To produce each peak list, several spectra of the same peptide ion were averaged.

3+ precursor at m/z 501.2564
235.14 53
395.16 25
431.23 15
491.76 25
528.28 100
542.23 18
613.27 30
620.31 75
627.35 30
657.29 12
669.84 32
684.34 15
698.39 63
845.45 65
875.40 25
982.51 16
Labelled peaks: 528.28 [y5] | 620.31 [y12²⁺] | 845.45 [y8] | 698.39 [y7] | 235.14 [a2] | 669.84 [y13²⁺] | 627.35 [y6] | 491.76 [y9²⁺] | 875.40 [b8] | 395.16 [int. DAAH] | 982.51 [y9] | 431.23 [y4] | 657.29 [b6]
Interpretation: YVDAAHFAVPQGAR
Est. probability: 0.99
Modified residues: none
Backbone bonds with an ion: 8 of 13

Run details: Sample species: Zea mays. Ions fragmented via CID.